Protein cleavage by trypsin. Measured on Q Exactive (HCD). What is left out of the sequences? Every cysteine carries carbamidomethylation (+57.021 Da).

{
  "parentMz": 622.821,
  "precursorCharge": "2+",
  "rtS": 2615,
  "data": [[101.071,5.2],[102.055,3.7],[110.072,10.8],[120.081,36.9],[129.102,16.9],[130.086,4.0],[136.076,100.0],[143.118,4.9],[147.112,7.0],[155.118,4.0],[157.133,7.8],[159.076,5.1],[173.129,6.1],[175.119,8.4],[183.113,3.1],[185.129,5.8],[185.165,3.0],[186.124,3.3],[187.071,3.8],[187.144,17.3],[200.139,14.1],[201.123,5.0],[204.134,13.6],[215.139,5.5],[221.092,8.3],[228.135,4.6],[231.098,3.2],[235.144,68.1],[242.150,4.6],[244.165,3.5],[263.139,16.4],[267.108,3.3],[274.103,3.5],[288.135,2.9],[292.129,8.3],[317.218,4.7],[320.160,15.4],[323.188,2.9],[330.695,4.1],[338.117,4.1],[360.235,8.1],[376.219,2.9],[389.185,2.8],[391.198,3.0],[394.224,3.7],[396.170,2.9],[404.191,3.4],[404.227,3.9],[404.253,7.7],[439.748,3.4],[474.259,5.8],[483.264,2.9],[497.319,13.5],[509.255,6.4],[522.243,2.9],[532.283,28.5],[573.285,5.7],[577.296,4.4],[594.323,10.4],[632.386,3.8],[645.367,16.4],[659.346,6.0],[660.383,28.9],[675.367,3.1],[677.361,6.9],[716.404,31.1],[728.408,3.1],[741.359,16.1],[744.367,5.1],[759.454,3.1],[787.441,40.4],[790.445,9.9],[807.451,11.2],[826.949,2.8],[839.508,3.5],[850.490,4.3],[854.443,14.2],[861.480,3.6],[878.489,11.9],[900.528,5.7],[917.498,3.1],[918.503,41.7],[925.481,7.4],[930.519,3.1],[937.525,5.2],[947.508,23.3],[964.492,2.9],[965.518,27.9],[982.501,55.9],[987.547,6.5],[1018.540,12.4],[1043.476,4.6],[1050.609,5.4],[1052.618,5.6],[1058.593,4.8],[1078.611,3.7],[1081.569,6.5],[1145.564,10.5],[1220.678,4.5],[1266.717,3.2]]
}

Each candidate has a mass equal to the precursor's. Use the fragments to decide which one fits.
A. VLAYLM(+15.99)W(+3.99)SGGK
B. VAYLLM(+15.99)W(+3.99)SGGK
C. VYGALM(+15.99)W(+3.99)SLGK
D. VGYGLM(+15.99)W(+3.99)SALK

C.

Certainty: good
Ion assignments: y1 +K at 147.112; y2 +G at 204.134; y3 +L at 317.218; y4 +S at 404.253; y5 +W(+3.99) at 594.323; y6 +M(+15.99) at 741.359; y7 +L at 854.443; y8 +A at 925.481; y9 +G at 982.501; y10 +Y at 1145.564; y10²⁺ at 573.285; b2 +VY at 263.139; b3 +G at 320.160; b4 +A at 391.198; y1-H2O at 129.102; y1-NH3 at 130.086; y2-H2O at 186.124; y5-NH3 at 577.296; y6-CH4SO at 677.361; y7-CH4SO at 790.445; y8-CH4SO at 861.480; y9-CH4SO at 918.503; y9-H2O at 964.492; y10-CH4SO at 1081.569; a2 at 235.144; int GAL at 242.150; int YGA at 292.129; int GALM(+15.99) at 389.185; Y immonium at 136.076